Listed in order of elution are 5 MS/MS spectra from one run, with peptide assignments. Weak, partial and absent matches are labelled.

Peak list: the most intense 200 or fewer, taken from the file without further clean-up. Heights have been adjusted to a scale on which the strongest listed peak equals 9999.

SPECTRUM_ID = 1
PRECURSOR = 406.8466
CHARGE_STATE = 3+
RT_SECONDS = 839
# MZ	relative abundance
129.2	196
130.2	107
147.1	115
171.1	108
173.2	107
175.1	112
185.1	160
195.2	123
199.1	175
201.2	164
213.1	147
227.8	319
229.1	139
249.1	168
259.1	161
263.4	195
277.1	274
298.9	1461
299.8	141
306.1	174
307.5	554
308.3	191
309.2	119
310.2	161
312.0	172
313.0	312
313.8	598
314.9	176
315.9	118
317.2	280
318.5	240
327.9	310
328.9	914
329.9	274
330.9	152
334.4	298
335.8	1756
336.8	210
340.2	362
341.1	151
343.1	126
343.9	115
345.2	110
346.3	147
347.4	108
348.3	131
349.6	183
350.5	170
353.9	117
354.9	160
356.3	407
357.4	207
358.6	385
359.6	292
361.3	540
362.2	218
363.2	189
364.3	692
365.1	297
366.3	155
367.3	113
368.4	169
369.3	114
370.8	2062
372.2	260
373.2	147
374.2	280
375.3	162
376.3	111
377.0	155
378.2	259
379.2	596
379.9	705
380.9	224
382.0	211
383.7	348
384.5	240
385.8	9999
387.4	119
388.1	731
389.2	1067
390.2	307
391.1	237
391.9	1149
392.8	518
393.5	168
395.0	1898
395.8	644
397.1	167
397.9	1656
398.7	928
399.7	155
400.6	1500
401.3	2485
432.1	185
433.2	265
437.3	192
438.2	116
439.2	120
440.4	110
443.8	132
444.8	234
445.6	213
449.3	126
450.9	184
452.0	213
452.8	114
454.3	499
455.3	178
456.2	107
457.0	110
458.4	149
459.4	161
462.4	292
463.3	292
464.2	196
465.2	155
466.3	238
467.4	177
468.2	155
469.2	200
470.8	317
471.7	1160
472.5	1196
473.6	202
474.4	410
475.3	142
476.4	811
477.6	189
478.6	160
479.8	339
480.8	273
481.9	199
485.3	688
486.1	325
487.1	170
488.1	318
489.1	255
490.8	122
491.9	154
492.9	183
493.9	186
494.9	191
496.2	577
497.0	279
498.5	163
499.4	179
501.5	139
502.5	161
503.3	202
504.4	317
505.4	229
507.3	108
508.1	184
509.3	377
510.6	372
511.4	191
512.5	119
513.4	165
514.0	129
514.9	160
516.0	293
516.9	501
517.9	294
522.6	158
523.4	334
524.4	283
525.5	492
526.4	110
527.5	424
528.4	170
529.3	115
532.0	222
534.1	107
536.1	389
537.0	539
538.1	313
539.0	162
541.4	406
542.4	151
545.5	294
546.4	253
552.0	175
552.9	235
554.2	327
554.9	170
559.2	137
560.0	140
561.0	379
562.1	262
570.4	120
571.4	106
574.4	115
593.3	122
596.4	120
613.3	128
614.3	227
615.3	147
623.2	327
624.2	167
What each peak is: 317.2 is y(3) +GLK; 454.3 is y(4) +H; 298.9 is y(6)^2 +AA; 391.9 is y(8)^2 +AD; 277.1 is b(2) +M[+15.9949]E; 623.2 is b(5) +C[+57.0215]AD; 455.3 is y(4) isotope; 624.2 is b(5) isotope
Call: M[+15.9949]EC[+57.0215]ADAAHGLK
Confidence in the match: almost certain, 99%

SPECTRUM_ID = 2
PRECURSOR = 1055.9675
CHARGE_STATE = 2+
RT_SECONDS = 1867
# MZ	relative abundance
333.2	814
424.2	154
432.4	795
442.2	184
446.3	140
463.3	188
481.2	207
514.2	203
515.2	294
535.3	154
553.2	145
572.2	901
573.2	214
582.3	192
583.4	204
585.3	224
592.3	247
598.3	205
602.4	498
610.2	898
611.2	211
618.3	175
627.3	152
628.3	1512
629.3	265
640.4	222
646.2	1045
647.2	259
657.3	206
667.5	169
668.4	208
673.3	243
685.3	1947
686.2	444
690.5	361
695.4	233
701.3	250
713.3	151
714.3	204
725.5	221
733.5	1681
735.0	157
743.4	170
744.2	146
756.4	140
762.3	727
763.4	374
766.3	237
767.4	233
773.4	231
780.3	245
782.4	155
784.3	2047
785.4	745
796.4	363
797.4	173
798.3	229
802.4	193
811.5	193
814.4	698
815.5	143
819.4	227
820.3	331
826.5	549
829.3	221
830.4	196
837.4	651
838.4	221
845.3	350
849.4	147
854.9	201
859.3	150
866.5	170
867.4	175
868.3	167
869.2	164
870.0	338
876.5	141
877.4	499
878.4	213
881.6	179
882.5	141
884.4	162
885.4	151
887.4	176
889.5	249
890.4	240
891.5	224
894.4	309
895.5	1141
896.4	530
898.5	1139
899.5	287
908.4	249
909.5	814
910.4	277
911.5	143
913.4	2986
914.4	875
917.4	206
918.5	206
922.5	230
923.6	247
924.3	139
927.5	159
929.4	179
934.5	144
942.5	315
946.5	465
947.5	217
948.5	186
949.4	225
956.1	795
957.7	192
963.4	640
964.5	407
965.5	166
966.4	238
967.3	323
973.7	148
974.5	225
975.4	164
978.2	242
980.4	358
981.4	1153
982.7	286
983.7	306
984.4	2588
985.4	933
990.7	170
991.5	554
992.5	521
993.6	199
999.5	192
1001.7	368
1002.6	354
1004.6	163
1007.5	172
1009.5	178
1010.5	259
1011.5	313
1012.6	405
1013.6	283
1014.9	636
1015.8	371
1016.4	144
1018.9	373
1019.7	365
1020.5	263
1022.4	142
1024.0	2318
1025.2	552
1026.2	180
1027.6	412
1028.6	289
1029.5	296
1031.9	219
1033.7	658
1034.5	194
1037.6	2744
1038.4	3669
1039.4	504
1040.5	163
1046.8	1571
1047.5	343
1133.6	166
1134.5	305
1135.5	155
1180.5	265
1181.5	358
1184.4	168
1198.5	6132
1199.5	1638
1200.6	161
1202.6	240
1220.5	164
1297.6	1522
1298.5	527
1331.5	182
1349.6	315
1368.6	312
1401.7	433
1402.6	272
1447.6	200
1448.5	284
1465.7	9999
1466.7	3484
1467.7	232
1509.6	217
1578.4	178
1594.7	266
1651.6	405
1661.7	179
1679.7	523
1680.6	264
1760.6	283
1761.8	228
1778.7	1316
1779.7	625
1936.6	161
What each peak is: 333.2 is y(3) +GTR; 432.4 is y(4) +V; 602.4 is y(6) +GI; 762.3 is y(7) +C[+57.0215]; 909.5 is y(8) +M[+15.9949]; 1038.4 is y(9) +E; 1198.5 is y(10) +C[+57.0215]; 1297.6 is y(11) +V; 1368.6 is y(12) +A; 685.3 is y(12)^2; 1465.7 is y(13) +P; 733.5 is y(13)^2; 1594.7 is y(14) +E; 646.2 is b(7); 814.4 is b(9) +PA; 913.4 is b(10) +V; 1202.6 is b(12) +C[+57.0215]E; 1349.6 is b(13) +M[+15.9949]; 1509.6 is b(14) +C[+57.0215]; 1679.7 is b(16) +GI; 1778.7 is b(17) +V; 585.3 is y(6)-NH3; 1180.5 is y(10)-H2O; 1181.5 is y(10)-NH3; 1447.6 is y(13)-H2O; 628.3 is b(7)-H2O; 796.4 is b(9)-H2O; 895.5 is b(10)-H2O; 1760.6 is b(17)-H2O; 1651.6 is a(16); 1046.8 is p-H2O^2; 629.3 is b(7)-H2O isotope; 647.2 is b(7) isotope; 763.4 is y(7) isotope; 797.4 is b(9)-H2O isotope; 815.5 is b(9) isotope; 896.4 is b(10)-H2O isotope; 910.4 is y(8) isotope; 914.4 is b(10) isotope; 1039.4 is y(9) isotope; 1199.5 is y(10) isotope; 1298.5 is y(11) isotope; 1466.7 is y(13) isotope; 1680.6 is b(16) isotope; 1761.8 is b(17)-H2O isotope; 1779.7 is b(17) isotope
Call: LDGSGSEPAVC[+57.0215]EM[+15.9949]C[+57.0215]GIVGTR
Confidence in the match: almost certain, 99%

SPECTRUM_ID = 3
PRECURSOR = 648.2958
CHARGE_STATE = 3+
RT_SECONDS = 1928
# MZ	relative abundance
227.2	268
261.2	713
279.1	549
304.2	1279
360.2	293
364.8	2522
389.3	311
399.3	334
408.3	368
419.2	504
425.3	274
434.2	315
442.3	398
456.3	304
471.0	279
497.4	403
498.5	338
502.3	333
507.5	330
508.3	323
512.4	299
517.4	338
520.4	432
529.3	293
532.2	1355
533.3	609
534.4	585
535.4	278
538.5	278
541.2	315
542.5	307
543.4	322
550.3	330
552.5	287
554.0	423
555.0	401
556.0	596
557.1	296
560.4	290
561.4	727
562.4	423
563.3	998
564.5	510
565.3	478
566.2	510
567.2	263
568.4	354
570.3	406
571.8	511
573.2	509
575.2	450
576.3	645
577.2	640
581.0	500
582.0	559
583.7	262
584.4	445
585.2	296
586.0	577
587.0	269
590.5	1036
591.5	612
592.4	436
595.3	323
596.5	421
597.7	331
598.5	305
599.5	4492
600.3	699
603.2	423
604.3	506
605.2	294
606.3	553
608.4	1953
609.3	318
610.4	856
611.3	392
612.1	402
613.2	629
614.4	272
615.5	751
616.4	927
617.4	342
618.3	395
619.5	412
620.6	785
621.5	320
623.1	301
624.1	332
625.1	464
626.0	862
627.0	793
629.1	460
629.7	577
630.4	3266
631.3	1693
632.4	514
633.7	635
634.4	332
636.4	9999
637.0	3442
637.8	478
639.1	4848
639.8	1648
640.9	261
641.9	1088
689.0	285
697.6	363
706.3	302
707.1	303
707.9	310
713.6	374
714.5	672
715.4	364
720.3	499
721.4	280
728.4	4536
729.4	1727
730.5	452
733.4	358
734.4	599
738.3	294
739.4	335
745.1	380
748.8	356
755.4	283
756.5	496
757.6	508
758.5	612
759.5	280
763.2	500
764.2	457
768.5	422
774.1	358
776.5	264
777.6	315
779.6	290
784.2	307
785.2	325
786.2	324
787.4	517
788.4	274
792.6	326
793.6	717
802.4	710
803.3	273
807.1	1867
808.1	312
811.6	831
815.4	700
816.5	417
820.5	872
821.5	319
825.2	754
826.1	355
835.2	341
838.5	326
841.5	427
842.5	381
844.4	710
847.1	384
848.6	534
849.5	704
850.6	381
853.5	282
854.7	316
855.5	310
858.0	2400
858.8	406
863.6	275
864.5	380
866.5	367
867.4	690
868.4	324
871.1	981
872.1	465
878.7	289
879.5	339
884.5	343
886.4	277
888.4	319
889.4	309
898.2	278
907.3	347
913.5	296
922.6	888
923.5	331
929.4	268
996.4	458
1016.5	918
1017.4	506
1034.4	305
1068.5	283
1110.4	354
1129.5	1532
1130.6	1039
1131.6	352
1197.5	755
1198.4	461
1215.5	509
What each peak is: 304.2 is y(2) +ER; 419.2 is y(3) +D; 532.2 is y(4) +L; 631.3 is y(5) +V; 728.4 is y(6) +P; 364.8 is y(6)^2; 815.4 is y(7) +S; 929.4 is y(8) +N; 502.3 is b(5); 639.1 is b(6) +H; 738.3 is b(7) +V; 1215.5 is b(11); 608.4 is b(11)^2; 820.5 is b(15)^2; 811.6 is b(15)-H2O^2; 599.5 is b(11)-H2O^2 or y(16)-H2O^3; 533.3 is y(4) isotope; 632.4 is y(5) isotope; 729.4 is y(6) isotope; 816.5 is y(7) isotope
Call: EGGEEHVFENSPVLDER
Confidence in the match: almost certain, 99%

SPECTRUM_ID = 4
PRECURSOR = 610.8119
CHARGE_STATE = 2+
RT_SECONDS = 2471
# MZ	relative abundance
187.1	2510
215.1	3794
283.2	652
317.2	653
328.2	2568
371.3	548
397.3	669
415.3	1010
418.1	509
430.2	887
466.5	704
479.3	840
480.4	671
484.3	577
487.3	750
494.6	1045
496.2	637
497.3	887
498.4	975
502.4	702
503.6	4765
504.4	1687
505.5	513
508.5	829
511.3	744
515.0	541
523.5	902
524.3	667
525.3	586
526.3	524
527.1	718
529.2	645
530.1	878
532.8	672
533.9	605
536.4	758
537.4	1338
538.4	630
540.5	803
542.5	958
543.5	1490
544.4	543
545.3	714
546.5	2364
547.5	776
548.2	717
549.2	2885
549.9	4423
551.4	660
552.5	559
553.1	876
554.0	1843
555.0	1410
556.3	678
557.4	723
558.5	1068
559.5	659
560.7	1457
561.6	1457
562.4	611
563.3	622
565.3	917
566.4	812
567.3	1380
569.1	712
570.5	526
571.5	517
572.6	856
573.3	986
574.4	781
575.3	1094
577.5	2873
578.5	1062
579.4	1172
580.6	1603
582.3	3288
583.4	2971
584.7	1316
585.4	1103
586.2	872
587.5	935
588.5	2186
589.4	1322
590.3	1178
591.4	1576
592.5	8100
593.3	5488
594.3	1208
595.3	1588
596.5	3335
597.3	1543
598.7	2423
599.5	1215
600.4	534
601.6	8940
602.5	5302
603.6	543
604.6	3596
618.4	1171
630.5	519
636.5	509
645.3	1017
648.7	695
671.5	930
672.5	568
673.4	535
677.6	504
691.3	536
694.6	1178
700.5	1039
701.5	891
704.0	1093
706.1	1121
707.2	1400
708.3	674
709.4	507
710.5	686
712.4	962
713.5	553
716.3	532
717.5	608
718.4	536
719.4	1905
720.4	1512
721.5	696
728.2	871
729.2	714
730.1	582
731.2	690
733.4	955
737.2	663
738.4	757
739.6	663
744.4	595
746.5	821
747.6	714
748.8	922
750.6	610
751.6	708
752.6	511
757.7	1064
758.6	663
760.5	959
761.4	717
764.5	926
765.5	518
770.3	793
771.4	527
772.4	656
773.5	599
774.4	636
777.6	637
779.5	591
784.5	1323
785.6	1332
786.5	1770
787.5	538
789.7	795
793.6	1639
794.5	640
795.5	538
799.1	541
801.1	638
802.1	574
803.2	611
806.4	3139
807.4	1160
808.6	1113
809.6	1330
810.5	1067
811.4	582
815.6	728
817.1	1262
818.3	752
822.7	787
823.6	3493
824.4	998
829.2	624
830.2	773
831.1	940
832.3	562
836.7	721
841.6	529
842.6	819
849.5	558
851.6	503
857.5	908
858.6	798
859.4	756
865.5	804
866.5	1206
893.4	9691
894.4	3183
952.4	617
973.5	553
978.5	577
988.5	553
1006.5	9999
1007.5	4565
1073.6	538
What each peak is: 618.4 is y(5); 719.4 is y(6) +T; 806.4 is y(7) +S; 893.4 is y(8) +S; 1006.5 is y(9) +I; 503.6 is y(9)^2; 215.1 is b(2) +TL; 328.2 is b(3) +I; 415.3 is b(4) +S; 502.4 is b(5) +S; 865.5 is b(8) +TDF; 978.5 is b(9) +L; 988.5 is y(9)-H2O; 397.3 is b(4)-H2O; 484.3 is b(5)-H2O; 585.4 is b(6)-H2O; 187.1 is a(2); 601.6 is p-H2O^2; 807.4 is y(7) isotope; 894.4 is y(8) isotope; 1007.5 is y(9) isotope
Call: TLISSTDFLSH
Confidence in the match: almost certain, 99%

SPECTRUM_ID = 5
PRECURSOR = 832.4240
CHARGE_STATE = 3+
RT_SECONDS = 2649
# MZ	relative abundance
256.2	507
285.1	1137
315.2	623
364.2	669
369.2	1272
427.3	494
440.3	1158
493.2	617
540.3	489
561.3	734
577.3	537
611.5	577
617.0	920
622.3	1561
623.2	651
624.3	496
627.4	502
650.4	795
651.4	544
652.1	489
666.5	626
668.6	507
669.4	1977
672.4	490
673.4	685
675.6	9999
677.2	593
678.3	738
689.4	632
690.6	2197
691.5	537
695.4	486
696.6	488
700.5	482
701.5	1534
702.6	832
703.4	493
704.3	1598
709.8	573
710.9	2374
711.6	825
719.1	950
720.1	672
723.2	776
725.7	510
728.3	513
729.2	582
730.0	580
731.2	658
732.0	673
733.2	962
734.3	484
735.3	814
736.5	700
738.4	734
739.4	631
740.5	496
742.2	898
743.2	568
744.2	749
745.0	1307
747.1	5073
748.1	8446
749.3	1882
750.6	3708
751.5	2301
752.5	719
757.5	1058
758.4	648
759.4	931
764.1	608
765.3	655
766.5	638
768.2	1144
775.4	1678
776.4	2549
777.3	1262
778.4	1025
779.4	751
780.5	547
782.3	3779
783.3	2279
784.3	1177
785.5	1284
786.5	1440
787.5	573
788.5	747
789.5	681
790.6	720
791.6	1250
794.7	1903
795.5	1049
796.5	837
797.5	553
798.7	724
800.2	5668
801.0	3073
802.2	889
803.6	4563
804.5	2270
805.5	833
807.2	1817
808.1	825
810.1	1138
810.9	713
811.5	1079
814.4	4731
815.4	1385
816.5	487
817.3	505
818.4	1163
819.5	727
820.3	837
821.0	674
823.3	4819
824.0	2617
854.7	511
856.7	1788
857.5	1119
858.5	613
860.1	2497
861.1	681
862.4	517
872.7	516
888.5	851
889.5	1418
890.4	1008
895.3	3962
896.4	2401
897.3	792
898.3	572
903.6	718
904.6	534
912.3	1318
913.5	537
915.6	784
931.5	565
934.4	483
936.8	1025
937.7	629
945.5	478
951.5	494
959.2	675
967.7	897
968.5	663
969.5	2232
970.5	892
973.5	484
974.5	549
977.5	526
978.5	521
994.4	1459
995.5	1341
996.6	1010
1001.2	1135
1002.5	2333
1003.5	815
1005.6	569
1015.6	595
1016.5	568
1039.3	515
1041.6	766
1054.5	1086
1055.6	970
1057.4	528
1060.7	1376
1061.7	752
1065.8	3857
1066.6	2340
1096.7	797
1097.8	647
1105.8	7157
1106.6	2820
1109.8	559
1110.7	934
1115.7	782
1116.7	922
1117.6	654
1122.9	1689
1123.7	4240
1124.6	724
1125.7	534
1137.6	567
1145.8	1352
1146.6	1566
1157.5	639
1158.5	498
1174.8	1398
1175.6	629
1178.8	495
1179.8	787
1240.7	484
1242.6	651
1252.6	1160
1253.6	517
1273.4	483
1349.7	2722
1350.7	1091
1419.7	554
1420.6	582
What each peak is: 561.3 is y(5); 689.4 is y(6) +Q; 776.4 is y(7) +S; 889.5 is y(8) +L; 1002.5 is y(9) +L; 1115.7 is y(10) +I; 1105.8 is y(19)^2; 285.1 is b(2) +HF; 747.1 is b(12)^2; 803.6 is b(13)^2 +L; 1110.7 is b(19)^2; 777.3 is y(7) isotope; 890.4 is y(8) isotope; 1003.5 is y(9) isotope
Call: HFPEVVQ[+0.9840]HEEFILLSQGEVEK
Confidence in the match: about even, 45%
Other candidates: HFPEVVQHEEFILLSQGEVEK at M+1 (less likely, 30%); HFPEVVQHEEFILLSQ[+0.9840]GEVEK (less likely, 10%)

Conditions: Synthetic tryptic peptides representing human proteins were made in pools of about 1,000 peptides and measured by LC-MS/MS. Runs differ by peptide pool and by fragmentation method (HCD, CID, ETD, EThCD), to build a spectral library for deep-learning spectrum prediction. Recorded for this sample: run type: standard; material: synthetic tryptic peptide pool. Instrument: Orbitrap Fusion ETD, CID. Fragment m/z values are accurate only to about 0.5. Origin: chemical peptide synthesis.